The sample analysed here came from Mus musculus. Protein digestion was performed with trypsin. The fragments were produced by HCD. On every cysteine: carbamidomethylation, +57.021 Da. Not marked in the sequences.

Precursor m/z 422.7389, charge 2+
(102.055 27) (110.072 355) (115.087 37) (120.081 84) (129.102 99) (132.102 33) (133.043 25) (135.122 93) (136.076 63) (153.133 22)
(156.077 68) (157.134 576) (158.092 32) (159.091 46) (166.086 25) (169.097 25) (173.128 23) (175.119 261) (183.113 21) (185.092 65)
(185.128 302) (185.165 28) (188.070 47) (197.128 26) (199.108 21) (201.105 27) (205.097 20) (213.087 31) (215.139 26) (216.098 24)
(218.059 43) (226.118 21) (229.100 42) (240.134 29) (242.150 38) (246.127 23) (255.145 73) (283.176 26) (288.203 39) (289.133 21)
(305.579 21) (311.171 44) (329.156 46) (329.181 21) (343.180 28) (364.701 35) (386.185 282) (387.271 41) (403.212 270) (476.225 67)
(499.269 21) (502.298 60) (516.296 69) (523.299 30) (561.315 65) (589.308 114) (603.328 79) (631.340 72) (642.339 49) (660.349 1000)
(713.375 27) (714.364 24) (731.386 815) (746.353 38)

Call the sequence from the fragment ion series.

The precursor ion (m/z 422.7389, charge 2+) has a neutral mass of 843.463 Da.

y ladder from the C-terminus, baseline water + proton = 19.018:
y1 175.119: +156.101 = R
y3 403.212: +228.093 = a gap, perhaps D + L/I, or E + V, or M + P, or N + N
y4 516.296: +113.084 = L/I
y5 603.328: +87.032 = S
y6 660.349: +57.021 = G
y7 731.386: +71.037 = A
The whole peptide (MH+) lies 113.08 above the last y ion, matching L/I

The b-ion series, read from the N-terminus, with a start of 1.007 (one proton):
b2 185.128: +184.121 = a gap, perhaps A + L/I
b3 242.150: +57.022 = G
b4 329.181: +87.031 = S

The steps fix LAGSL[228.093 Da]R, where a mass stands for residues that they leave open. L is written for L/I.

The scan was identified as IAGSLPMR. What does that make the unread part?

228.093 = PM (calculated 228.093)
Peptide mass: 843.464 Da (calculated).

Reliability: almost certain
Peak annotations:
y1 +R 175.119
y3 +PM 403.212
y4 +L 516.296
y5 +S 603.328
y6 +G 660.349
y7 +A 731.386
b2 +IA 185.128
b3 +G 242.150
b4 +S 329.181
y1-NH3 158.092
y2-NH3 289.133
y3-NH3 386.185
y4-NH3 499.269
y6-H2O 642.339
y7-H2O 713.375
y7-NH3 714.364
b4-H2O 311.171
a2 157.134
PM-CO internal 201.105
AGS internal 216.098
PM internal 229.100